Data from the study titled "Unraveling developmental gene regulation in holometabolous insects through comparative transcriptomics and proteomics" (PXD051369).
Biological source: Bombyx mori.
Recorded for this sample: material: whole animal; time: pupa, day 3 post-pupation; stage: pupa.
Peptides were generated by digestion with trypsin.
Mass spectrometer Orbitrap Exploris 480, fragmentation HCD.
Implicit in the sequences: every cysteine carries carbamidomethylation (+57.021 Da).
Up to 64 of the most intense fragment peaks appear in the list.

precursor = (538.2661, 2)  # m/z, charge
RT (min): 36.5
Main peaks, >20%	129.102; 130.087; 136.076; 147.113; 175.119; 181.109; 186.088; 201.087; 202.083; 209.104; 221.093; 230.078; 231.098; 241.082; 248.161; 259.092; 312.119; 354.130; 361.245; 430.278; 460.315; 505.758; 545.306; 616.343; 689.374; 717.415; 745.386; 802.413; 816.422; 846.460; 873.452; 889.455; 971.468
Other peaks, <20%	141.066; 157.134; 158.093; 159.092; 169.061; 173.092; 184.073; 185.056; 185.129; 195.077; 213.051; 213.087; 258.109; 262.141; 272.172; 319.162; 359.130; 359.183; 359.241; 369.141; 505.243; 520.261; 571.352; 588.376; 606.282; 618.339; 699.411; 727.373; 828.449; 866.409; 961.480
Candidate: NDEEQVLTK (confidence 99%)
Molecular formula: C44H74N12O19
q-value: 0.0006
Taxon: Bombyx mori
Neutral mass: 1074.518 Da
Fragment assignments: 129.102 [y1-H2O] | 130.087 [y1-NH3] | 147.113 [y1] | 202.083 [a2] | 213.051 [b2-NH3] | 230.078 [b2] | 248.161 [y2] | 361.245 [y3] | 460.315 [y4] | 571.352 [y5-NH3] | 588.376 [y5] | 699.411 [y6-H2O] | 717.415 [y6] | 828.449 [y7-H2O] | 846.460 [y7] | 961.480 [y8]